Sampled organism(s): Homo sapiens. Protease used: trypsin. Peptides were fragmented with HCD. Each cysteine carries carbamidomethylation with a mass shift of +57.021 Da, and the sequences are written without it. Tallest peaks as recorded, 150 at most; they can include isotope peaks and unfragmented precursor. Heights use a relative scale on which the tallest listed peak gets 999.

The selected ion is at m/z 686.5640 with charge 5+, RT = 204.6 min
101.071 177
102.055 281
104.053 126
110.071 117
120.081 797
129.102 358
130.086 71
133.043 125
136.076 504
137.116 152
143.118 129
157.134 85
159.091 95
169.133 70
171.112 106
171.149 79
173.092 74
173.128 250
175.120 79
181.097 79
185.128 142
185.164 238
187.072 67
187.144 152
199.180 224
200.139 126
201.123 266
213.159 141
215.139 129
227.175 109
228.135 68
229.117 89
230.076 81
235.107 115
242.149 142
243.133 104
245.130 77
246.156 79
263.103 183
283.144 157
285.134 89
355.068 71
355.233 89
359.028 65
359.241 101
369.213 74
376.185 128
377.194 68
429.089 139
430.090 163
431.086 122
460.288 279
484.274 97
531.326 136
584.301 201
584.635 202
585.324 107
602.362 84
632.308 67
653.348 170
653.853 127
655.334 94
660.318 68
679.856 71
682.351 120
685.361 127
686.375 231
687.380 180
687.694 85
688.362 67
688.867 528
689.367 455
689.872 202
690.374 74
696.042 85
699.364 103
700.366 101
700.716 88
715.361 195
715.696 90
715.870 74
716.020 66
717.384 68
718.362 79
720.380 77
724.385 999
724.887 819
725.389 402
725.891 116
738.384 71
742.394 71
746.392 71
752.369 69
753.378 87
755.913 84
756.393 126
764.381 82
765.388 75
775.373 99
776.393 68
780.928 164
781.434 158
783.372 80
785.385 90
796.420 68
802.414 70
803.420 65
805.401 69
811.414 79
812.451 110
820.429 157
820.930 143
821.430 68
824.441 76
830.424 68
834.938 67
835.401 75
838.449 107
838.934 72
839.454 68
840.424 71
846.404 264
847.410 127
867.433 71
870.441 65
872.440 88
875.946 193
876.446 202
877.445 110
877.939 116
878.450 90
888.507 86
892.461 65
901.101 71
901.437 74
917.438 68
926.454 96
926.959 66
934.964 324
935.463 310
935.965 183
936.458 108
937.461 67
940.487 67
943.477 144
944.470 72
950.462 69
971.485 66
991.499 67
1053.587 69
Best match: AKLQEEIQLKEEAENN(+0.98)LAAFRADVDAATLAR
ID confidence: good, 85%
Lower-ranked matches: AKLQEEIQLKEEAEN(+0.98)NLAAFRADVDAATLAR (speculative, 10%); AKLQEEIQLKEEAENNLAAFRADVDAATLAR with an M+1 precursor (speculative, 5%)
Mods: deamidation on N16
Formula: C147H242N42O52
Monoisotopic mass: 3427.7583 Da
Mass error: +7.4 ppm
Explained intensity: 42%
Backbone bonds with an ion: 19 of 30
Protein: Desmin (DES, P17661)
Location: 192-222
Fragment assignments (first sequence):
101.07  immonium Q
102.06  immonium E
120.08  immonium F
175.12  y1
200.14  b2
246.16  y2
355.23  int(IQL)
359.24  y3
460.29  y4
484.27  int(EIQL)
531.33  y5
602.36  y6
653.35  y12^2
653.85  y12^2 13C
679.86  y13-18^2
688.87  y13^2
689.37  y13^2 13C
689.87  y13^2 13C2
690.37  y13^2 13C3
699.36  b6
717.38  y7
724.39  y14^2
724.89  y14^2 13C
725.39  y14^2 13C2
725.89  y14^2 13C3
755.91  b13^2
780.93  y15^2
781.43  y15^2 13C
812.45  b7
820.43  b14^2
820.93  b14^2 13C
821.43  b14^2 13C2
830.42  y23^3
838.45  y16^2
926.45  b16-17^2
926.96  b16-17^2 13C
934.96  b16^2
935.46  b16^2 13C
935.97  b16^2 13C2
936.46  b16^2 13C3
991.50  b17^2
1053.59  b9